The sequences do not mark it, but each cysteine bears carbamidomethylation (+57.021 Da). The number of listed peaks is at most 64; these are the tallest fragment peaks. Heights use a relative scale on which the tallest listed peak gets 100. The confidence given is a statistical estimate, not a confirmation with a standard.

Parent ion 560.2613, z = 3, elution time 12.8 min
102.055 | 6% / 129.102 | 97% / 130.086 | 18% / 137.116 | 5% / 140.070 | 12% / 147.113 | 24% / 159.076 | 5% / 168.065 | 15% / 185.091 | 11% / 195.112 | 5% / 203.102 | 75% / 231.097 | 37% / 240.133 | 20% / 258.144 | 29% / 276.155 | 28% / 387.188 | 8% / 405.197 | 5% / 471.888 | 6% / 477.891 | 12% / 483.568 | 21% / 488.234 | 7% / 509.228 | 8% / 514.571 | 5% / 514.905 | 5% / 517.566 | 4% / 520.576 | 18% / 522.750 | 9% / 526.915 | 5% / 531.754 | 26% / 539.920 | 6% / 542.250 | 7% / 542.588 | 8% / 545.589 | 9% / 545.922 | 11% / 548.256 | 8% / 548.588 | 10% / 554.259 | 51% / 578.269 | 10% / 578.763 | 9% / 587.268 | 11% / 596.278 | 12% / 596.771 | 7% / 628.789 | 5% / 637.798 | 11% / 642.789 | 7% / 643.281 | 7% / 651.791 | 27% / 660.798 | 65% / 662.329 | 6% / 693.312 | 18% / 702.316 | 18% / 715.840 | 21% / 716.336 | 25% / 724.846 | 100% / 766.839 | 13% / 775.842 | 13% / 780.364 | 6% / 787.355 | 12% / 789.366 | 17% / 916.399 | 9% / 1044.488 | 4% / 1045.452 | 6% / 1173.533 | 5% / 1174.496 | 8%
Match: TEKEEERDEKEEK - 0.99
Molecular formula: C67H111N19O31; Precursor mass error: -4.3 ppm; Explained intensity: 75%; Backbone bonds with an ion: 9 of 12; Protein match: DNA (cytosine-5)-methyltransferase 1 (DNMT1, P26358); Residues: 231-243; Observed mass: 1677.762 Da
Peak assignments: y(11)²⁺ at 724.846, y(1)-H2O at 129.102, y(3)²⁺ at 203.102, y(10)²⁺ at 660.798, precursor-H2O³⁺ at 554.259, b(2) at 231.097, y(2)-H2O at 258.144, y(2) at 276.155, y(10)-H2O²⁺ at 651.791, y(8)²⁺ at 531.754, y(11)-NH3²⁺ at 716.336, y(1) at 147.113, y(11)³⁺ at 483.568, y(11)-H2O²⁺ at 715.840, y(1)-NH3 at 130.086, b(11)²⁺ at 702.316, b(11)-H2O²⁺ at 693.312, y(12)²⁺ at 789.366, b(12)²⁺ at 766.839, y(9)²⁺ at 596.278, b(10)²⁺ at 637.798, y(9)-H2O²⁺ at 587.268, y(8)-H2O²⁺ at 522.750, y(3)-H2O at 387.188, b(8)²⁺ at 509.228, b(4) at 488.234, y(5) at 662.329, y(12)-H2O²⁺ at 780.364, immonium E at 102.055, y(9)-H2O at 1173.533, y(3) at 405.197, b(10)-H2O²⁺ at 628.789, y(8)-H2O at 1044.488

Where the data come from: Organism: Homo sapiens. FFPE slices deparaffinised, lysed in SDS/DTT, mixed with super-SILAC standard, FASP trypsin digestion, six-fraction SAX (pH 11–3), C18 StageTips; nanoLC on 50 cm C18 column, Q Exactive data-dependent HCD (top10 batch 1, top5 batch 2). Sample conditions: material: formalin-fixed paraffin-embedded tumor tissue; clinical group: diffuse large B-cell lymphoma; mixed: patient tumor and super-SILAC cell line standard; extract: tryptic peptides, strong anion exchange fractionation. The digesting enzyme was trypsin. Fragmentation by HCD.